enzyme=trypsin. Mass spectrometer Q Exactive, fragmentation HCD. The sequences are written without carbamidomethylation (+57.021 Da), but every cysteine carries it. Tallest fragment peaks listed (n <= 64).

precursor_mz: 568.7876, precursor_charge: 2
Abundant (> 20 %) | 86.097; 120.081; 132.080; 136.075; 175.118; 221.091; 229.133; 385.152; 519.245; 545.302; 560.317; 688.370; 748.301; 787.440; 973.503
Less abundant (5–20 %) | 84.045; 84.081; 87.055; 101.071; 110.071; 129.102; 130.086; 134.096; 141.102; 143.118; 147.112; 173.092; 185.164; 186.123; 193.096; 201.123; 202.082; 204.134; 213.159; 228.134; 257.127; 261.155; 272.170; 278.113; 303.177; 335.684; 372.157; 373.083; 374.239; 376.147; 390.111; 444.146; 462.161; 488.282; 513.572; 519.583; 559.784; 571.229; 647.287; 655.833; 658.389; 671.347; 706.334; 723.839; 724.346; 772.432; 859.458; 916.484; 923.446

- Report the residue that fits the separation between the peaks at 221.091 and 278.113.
  The peaks are 57.022 apart, matching glycine (G) with residue mass 57.021.

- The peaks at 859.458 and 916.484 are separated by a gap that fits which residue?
  The step is 57.026; glycine (G) has residue mass 57.021 and matches it.

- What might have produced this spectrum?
    YGGSNLGNLGGK (confidence 99%)

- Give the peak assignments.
  imm Y at 136.075 | y6 at 545.302 | imm L/I at 86.097 | y11 at 973.503 | b2 at 221.091 | y3 at 261.155 | y10 at 916.484 | y1-H2O at 129.102 | y8 at 772.432 | y7 at 658.389 | y2 at 204.134 | prec-H2O 2+ at 559.784 | b3 at 278.113 | imm K-NH3 at 84.081 | a2 at 193.096 | y9 at 859.458 | y1 at 147.112 | y5 at 488.282 | imm N at 87.055 | y4 at 374.239 | int. SN at 202.082 | y2-H2O at 186.123 | y1-NH3 at 130.086 | b5-NH3 at 462.161 | int. NL at 228.134

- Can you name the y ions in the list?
  y1, y2, y3, y4, y5, y6, y7, y8, y9, y10 and y11.

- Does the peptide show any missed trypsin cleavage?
  Zero.

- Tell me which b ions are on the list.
  b2 and b3.